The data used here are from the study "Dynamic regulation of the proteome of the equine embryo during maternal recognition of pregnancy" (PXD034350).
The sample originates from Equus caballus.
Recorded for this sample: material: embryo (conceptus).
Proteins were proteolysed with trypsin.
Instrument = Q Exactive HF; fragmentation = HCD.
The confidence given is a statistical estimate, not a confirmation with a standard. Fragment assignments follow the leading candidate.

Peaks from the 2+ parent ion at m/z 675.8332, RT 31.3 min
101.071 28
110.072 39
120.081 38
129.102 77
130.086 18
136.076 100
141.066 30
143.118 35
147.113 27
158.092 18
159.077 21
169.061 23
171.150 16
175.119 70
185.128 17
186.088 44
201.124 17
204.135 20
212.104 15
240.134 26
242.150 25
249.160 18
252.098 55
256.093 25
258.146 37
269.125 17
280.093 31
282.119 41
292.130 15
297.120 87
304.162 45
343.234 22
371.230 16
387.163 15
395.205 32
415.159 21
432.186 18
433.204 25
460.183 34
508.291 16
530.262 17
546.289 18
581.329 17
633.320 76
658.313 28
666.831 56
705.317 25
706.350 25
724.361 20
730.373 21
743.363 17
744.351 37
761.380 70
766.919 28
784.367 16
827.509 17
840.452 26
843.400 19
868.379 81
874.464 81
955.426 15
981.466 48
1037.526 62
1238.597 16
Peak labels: 101.071 -> Imm-Q | 136.076 -> Imm-Y | 158.092 -> a1 | 175.119 -> y1 | 186.088 -> b1 | 297.120 -> b2-NH3 | 304.162 -> y2 | 433.204 -> y3 | 460.183 -> b3-NH3 | 546.289 -> y4 | 633.320 -> y5 | 666.831 -> precursor-H2O²⁺ | 743.363 -> y6-H2O | 744.351 -> y6-NH3 | 761.380 -> y6 | 874.464 -> y7 | 1037.526 -> y8
Leading candidate: (+57.02)-QQYLQSIEER
Confidence in the match: moderate
Also possible: none in contention
Neutral mass: 1349.652 Da